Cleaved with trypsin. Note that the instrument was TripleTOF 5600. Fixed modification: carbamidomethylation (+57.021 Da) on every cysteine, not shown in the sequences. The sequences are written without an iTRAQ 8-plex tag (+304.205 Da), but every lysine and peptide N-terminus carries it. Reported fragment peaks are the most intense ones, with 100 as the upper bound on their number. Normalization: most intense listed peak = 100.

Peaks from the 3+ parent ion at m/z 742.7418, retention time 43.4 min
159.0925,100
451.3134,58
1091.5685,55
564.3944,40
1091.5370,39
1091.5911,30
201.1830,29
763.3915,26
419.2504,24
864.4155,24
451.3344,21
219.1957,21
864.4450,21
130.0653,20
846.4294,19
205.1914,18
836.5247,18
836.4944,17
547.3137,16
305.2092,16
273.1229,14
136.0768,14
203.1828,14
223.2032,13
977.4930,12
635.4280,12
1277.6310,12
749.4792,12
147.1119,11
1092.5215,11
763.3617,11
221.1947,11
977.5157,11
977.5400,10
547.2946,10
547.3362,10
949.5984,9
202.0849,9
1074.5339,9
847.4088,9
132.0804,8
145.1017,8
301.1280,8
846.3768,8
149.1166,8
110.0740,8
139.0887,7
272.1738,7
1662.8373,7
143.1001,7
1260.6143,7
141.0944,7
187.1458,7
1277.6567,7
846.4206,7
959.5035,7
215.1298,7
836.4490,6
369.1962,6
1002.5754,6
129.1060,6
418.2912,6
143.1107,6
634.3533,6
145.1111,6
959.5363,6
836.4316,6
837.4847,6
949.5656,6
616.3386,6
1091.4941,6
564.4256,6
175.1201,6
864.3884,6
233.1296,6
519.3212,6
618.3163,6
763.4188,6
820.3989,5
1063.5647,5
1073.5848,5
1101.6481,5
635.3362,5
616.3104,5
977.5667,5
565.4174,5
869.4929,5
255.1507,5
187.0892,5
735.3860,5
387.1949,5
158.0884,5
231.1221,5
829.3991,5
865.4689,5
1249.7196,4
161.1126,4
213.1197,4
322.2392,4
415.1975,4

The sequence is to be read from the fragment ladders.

For precursor m/z 742.7418 and charge 3+: neutral mass 2225.204 Da.

y-ion series, C-terminus onward, starting at 19.018 (water plus a proton):
y1 451.3134: +432.2956 = K(+304.21)
y2 564.3944: +113.0810 = L/I
y3 635.4280: +71.0336 = A
y4 749.4792: +114.0512 = N
y5 836.5247: +87.0455 = S
y6 949.5984: +113.0737 = L/I
y8 1249.7196: +300.1212 = perhaps H + Y, or N + W (order unknown)
Delta (MH+ - last y): 976.49 = a gap, left open

b series, N-terminal end first, starting from the mass of a proton (1.007):
b1 419.2504: +418.2431 = N with the terminal +304.21
b2 547.3137: +128.0633 = Q
b3 634.3533: +87.0396 = S
b4 763.3915: +129.0382 = E
b5 864.4450: +101.0535 = T
b6 977.5157: +113.0707 = L/I
b7 1091.5685: +114.0528 = N
b8 1277.6310: +186.0625 = W
b? 1662.8373: +385.2063 = a gap, left open
Interval from the last b ion to the full peptide (MH+ less H2O): 545.36 = a gap, left open

Record: peptide NQSETLNWLSNAIK, matched; mass 2225.227 Da, calculated. Telling L from I takes more than these masses.

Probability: 99%
What each peak is: imm W at 159.0925; int NW at 301.1280; b1 at 419.2504; y1 at 451.3134; a2 at 519.3212; b2 at 547.3137; y2 at 564.3944; b3-H2O at 616.3386; b3 at 634.3533; y3 at 635.4280; y4 at 749.4792; b4 at 763.3915; y5 at 836.5247; b5-H2O at 846.4294; b5-NH3 at 847.4088; b5 at 864.4450; y6 at 949.5984; b6-H2O at 959.5035; b6 at 977.5157; a7 at 1063.5647; b7-NH3 at 1074.5339; b7 at 1091.5685; y8 at 1249.7196; b8-NH3 at 1260.6143; b8 at 1277.6310; b12 at 1662.8373